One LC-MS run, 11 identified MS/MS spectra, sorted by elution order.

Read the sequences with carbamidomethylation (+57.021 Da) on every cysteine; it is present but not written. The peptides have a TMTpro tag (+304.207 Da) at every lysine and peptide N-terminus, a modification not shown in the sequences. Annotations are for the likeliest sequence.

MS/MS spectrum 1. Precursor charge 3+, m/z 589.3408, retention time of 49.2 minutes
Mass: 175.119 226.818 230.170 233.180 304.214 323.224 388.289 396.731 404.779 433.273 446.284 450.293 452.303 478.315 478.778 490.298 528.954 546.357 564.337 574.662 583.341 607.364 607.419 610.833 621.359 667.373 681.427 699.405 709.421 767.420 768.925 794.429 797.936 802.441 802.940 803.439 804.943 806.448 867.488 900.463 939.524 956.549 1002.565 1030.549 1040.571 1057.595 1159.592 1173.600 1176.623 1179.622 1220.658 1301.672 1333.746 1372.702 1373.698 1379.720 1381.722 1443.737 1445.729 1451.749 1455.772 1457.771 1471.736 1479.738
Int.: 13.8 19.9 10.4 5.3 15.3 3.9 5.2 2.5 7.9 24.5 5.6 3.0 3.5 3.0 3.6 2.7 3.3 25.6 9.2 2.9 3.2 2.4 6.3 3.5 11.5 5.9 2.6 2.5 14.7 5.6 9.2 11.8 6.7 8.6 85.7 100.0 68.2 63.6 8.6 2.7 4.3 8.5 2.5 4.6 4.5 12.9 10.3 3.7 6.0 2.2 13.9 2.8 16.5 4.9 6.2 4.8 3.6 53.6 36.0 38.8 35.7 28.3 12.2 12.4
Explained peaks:
mz,ion
175.119,y1 +R
607.419,y2 +K
304.214,y2^2
956.549,y5 +GYE
478.778,y5^2
1057.595,y6 +T
1220.658,y7 +Y
610.833,y7^2
1333.746,y8 +L
667.373,y8^2
433.273,b1 +Q
546.357,b2 +L
709.421,b3 +Y
867.488,b5 +TG
1030.549,b6 +Y
1159.592,b7 +E
939.524,y5-17
1040.571,y6-17
681.427,a3
583.341,parent-18^3
Putative peptide: QLYTGYEKR (99%)
Precursor mass error: -0.8 ppm

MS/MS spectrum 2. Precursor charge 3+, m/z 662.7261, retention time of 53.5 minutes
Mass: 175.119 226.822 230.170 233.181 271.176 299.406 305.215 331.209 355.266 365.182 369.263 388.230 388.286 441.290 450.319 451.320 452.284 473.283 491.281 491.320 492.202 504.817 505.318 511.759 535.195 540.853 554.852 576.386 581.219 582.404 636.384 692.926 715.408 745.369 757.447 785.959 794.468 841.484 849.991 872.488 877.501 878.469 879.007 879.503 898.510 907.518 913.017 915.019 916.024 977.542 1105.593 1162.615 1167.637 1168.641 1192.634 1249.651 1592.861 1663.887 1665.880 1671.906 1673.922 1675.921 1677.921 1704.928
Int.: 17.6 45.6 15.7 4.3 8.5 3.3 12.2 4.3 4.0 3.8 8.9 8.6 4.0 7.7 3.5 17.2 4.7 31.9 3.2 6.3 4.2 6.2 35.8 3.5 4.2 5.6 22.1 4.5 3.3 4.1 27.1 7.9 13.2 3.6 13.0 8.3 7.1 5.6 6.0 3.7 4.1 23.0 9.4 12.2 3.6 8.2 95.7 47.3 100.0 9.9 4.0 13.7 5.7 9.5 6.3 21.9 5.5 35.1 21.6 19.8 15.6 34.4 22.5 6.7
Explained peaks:
mz,ion
175.119,y1 +R
473.283,y4 +GQL
715.408,y6 +IE
878.469,y7 +Y
977.542,y8 +V
1105.593,y9 +Q
1192.634,y10 +S
1249.651,y11 +G
369.263,b1^2 +K
441.290,b3^2 +GS
505.318,b4^2 +Q
554.852,b5^2 +V
636.384,b6^2 +Y
692.926,b7^2 +I
757.447,b8^2 +E
785.959,b9^2 +G
849.991,b10^2 +Q
271.176,y2-17
841.484,b10-17^2
305.215,tag ion
Putative peptide: KGSQVYIEGQLR (99%)
Precursor mass error: +0.5 ppm

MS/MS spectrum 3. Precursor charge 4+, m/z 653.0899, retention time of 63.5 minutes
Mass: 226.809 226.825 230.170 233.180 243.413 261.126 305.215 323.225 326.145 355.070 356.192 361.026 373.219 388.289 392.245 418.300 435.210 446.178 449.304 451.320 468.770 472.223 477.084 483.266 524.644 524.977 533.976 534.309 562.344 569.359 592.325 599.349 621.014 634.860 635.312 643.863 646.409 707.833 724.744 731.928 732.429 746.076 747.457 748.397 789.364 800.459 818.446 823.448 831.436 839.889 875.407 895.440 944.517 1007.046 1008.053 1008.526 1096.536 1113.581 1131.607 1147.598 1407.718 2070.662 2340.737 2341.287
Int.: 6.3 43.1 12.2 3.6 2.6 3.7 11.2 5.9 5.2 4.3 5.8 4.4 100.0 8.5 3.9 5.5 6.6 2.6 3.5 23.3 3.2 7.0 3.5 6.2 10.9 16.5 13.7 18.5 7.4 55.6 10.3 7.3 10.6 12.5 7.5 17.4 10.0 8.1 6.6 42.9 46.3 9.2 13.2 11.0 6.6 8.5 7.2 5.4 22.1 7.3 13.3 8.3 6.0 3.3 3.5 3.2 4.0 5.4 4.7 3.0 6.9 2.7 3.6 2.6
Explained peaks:
mz,ion
483.266,y5
707.833,y12^2
472.223,y12^3
789.364,y13^2 +Y
839.889,y14^2 +T
875.407,y15^2 +A
1096.536,y19^2
418.300,b1 +I
646.409,b3 +LD
747.457,b4 +T
305.215,tag ion
Putative peptide: ILDTLATYHEQHRDEPGPGR (90%)
Precursor mass error: -0.5 ppm

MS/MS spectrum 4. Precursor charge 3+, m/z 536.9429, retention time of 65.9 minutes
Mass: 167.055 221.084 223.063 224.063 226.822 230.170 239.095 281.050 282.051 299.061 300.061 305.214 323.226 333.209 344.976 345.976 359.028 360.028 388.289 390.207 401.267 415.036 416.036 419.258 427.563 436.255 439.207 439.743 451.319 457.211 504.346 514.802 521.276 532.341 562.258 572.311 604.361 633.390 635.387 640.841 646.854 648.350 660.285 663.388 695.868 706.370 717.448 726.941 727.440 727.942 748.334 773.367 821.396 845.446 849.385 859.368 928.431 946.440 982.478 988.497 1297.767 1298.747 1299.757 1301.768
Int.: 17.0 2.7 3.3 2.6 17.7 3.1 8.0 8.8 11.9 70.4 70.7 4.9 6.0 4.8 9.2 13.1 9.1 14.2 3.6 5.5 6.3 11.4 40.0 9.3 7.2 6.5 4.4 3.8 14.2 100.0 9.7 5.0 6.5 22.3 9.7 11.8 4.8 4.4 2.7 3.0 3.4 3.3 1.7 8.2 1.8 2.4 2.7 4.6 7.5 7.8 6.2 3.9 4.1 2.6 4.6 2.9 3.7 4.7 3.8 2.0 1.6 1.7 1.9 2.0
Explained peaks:
mz,ion
390.207,y3 +SQR
562.258,y5 +GD
748.334,y6 +W
849.385,y7 +T
946.440,y8 +P
419.258,b2 +GG
532.341,b3 +L
663.388,b4 +M
928.431,y8-18
504.346,a3
635.387,a4
305.214,tag ion
Putative peptide: GGLMPTWGDSQR (90%)
Precursor mass error: +1.1 ppm

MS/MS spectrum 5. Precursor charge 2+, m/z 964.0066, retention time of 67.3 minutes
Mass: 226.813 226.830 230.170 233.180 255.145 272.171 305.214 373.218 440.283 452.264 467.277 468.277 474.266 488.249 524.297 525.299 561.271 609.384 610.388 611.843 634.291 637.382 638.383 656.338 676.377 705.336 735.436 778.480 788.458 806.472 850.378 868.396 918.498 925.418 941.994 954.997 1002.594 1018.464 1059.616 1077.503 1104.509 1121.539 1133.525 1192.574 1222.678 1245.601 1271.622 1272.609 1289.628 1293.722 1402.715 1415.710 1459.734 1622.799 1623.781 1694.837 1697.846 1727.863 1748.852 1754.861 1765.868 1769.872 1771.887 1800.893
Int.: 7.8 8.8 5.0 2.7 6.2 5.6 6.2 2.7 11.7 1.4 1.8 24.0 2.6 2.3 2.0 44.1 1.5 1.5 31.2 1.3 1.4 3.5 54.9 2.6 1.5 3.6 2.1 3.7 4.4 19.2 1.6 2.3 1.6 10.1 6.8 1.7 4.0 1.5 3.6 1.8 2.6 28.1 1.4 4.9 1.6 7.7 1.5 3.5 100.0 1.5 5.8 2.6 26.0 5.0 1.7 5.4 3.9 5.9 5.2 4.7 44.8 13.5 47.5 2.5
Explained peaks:
mz,ion
272.171,y2 +PR
373.218,y3 +T
474.266,y4 +T
634.291,y5 +C
705.336,y6 +A
868.396,y7 +Y
925.418,y8 +G
1121.539,y10 +PV
561.271,y10^2
1192.574,y11 +A
1289.628,y12 +P
1402.715,y13 +L
1459.734,y14 +G
468.277,b1 +Y
525.299,b2 +G
638.383,b3 +L
735.436,b4 +P
806.472,b5 +A
1002.594,b7 +PV
1059.616,b8 +G
1222.678,b9 +Y
1293.722,b10 +A
255.145,y2-17
1104.509,y10-17
1271.622,y12-18
1272.609,y12-17
788.458,b5-18
440.283,a1
610.388,a3
778.480,a5
954.997,parent-18^2
488.249,internal PVGYA
305.214,tag ion
Putative peptide: YGLPAPVGYACTTPR (99%)
Precursor mass error: -0.4 ppm

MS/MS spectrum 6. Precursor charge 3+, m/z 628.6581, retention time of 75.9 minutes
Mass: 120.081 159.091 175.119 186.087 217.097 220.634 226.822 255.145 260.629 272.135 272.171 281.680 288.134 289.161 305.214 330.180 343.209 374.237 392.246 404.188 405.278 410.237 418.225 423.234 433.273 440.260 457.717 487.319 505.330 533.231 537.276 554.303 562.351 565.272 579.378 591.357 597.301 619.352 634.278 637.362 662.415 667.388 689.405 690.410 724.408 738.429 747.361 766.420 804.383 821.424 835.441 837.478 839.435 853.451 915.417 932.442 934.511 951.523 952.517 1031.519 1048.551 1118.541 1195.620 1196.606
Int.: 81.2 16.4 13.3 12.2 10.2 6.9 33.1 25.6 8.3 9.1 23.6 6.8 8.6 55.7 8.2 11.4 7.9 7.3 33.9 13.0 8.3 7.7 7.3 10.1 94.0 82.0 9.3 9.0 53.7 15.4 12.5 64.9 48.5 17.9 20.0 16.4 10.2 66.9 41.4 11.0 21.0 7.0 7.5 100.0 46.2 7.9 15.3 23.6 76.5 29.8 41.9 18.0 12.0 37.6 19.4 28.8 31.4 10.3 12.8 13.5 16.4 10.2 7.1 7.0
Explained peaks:
mz,ion
175.119,y1 +R
289.161,y2 +N
404.188,y3 +D
533.231,y4 +E
634.278,y5 +T
747.361,y6 +I
804.383,y7 +G
932.442,y8 +Q
1031.519,y9 +V
1118.541,y10 +S
433.273,b1 +Q
619.352,b2 +W
766.420,b3 +F
853.451,b4 +S
952.517,b5 +V
272.135,y2-17
915.417,y8-17
457.717,y8-18^2
835.441,b4-18
934.511,b5-18
405.278,a1
591.357,a2
738.429,a3
186.087,internal QG
120.081,imm F
159.091,imm W
305.214,tag ion
Putative peptide: QWFSVQGITEDNR (99%)
Precursor mass error: +1.4 ppm

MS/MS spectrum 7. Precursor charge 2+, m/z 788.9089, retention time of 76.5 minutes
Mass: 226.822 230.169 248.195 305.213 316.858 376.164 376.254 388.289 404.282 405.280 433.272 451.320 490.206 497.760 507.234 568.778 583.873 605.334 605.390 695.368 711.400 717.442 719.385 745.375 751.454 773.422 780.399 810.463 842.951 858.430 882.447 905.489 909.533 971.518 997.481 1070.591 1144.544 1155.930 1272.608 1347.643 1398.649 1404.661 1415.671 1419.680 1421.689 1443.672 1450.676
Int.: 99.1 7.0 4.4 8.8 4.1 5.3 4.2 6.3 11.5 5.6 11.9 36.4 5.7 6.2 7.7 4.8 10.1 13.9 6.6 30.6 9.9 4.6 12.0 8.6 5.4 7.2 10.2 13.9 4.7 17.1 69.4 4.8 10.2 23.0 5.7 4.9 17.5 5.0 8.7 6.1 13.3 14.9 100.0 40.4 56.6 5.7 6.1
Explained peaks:
mz,ion
507.234,y4
719.385,y6 +LV
882.447,y7 +Y
997.481,y8 +D
1144.544,y9 +F
433.272,b1 +Q
695.368,b3 +FD
858.430,b4 +Y
971.518,b5 +L
1070.591,b6 +V
376.164,y3-17
490.206,y4-17
405.280,a1
780.399,parent-17^2
305.213,tag ion
Putative peptide: QFDYLVNSMR (99%)
Precursor mass error: -0.5 ppm

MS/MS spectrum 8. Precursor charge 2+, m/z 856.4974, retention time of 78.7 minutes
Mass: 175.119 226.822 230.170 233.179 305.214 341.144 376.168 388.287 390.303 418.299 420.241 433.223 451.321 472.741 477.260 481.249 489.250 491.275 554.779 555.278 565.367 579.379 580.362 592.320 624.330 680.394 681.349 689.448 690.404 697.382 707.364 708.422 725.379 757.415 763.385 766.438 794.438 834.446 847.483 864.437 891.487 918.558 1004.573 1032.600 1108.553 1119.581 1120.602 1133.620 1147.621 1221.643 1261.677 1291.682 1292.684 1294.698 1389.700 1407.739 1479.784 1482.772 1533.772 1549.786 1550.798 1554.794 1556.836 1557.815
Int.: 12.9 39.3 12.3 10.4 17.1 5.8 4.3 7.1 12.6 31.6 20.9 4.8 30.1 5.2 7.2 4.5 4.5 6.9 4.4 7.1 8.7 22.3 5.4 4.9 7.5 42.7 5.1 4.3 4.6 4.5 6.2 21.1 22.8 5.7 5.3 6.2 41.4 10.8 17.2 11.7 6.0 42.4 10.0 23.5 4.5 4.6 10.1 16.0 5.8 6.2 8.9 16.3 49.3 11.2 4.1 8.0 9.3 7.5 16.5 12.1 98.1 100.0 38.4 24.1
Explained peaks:
mz,ion
451.321,y1 +K
579.379,y2 +Q
708.422,y3 +E
918.558,y5 +PL
1032.600,y6 +N
1147.621,y7 +D
1294.698,y8 +F
418.299,b1 +L
565.367,b2 +F
680.394,b3 +D
794.438,b4 +N
891.487,b5 +P
1004.573,b6 +L
1133.620,b7 +E
1261.677,b8 +Q
390.303,a1
766.438,a4
305.214,tag ion
Putative peptide: LFDNPLEQK (99%)
Precursor mass error: +0.0 ppm
Likely co-fragmented peptide: DATGNTPFMLIAR, charge 2, m/z 855.96; its peaks: y1 175.119, b2 491.275, y7 847.483, b6 864.437, b8 1108.553, y12 1291.682

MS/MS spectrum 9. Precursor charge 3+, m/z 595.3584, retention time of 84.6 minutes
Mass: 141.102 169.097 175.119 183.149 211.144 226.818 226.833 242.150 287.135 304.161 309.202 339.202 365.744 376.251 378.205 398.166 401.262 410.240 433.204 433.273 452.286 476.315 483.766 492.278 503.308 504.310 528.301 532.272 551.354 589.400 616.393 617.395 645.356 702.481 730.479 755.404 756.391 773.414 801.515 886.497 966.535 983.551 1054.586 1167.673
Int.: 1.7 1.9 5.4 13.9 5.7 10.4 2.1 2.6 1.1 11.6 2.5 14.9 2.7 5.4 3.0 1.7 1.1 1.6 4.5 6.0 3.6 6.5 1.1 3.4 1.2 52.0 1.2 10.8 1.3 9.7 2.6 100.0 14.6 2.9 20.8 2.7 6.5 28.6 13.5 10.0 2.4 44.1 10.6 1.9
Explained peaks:
mz,ion
175.119,y1 +R
304.161,y2 +E
433.204,y3 +E
532.272,y4 +V
645.356,y5 +I
773.414,y6 +Q
886.497,y7 +I
983.551,y8 +P
492.278,y8^2
1054.586,y9 +A
1167.673,y10 +I
376.251,b1 +A
433.273,b2 +G
504.310,b3 +A
617.395,b4 +L
730.479,b5 +I
801.515,b6 +A
287.135,y2-17
755.404,y6-18
756.391,y6-17
378.205,y6-18^2
483.766,y8-17^2
476.315,a3
589.400,a4
702.481,a5
141.102,internal AP-28
169.097,internal AP
183.149,internal PI-28
211.144,internal PI
242.150,internal IQ
339.202,internal PIQ
410.240,internal APIQ
452.286,internal PIQI
551.354,internal PIQIV
Putative peptide: AGALIAPIQIVEER (99%)
Precursor mass error: +0.3 ppm

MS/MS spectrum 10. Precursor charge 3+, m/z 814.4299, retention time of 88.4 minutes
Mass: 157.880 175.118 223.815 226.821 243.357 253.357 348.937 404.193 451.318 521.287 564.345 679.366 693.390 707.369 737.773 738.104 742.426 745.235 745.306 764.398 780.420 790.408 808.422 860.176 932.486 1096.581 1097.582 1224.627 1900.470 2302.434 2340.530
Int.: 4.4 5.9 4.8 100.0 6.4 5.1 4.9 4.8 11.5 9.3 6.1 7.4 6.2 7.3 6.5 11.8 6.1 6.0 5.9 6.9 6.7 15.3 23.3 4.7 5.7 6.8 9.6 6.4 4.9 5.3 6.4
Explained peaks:
mz,ion
175.118,y1 +R
564.345,y4 +LYL
693.390,y5 +E
1096.581,y8 +FQQ
1224.627,y9 +Q
521.287,b2 +TD
707.369,b3 +W
808.422,b4 +T
932.486,y7-17
790.408,b4-18
679.366,a3
780.420,a4
404.193,internal QQF
Putative peptide: TDWTPLAQQFQQELYLR (99%)
Precursor mass error: -1.3 ppm

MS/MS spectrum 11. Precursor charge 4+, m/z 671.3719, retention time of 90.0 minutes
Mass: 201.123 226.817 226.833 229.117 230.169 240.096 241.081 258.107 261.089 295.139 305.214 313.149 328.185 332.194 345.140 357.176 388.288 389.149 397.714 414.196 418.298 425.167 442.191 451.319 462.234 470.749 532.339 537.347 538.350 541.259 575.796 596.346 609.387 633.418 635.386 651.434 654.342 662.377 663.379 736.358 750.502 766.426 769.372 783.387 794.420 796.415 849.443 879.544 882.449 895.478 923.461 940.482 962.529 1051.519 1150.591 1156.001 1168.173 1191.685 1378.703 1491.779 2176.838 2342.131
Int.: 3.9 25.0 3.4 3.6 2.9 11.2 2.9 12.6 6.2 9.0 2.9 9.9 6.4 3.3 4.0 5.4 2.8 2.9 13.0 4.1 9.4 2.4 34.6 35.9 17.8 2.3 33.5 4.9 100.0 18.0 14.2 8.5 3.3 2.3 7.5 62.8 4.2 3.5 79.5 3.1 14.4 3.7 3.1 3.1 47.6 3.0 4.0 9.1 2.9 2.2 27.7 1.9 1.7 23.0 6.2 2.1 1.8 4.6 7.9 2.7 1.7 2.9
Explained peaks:
mz,ion
451.319,y1 +K
538.350,y2 +S
651.434,y3 +I
750.502,y4 +V
879.544,y5 +E
1191.685,y8 +PSQ
596.346,y8^2
418.298,b1 +I
532.339,b2 +N
663.379,b3 +M
794.420,b4 +M
923.461,b5 +E
1051.519,b6 +Q
1150.591,b7 +V
1378.703,b9 +LD
1491.779,b10 +I
633.418,y3-18
635.386,a3
766.426,a4
201.123,internal IS
229.117,internal LD
240.096,internal EQ-18
258.107,internal EQ
261.089,internal ME
295.139,internal PSQ-18
313.149,internal PSQ
328.185,internal VLD
345.140,internal SQE
357.176,internal EQV
389.149,internal MEQ
442.191,internal PSQE
541.259,internal PSQEV
654.342,internal PSQEVI
305.214,tag ion
Putative peptide: INMMEQVLDIPSQEVISK (99%)
Precursor mass error: -1.6 ppm

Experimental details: Proteolysis: trypsin. The mass spectrometer was Orbitrap Fusion Lumos.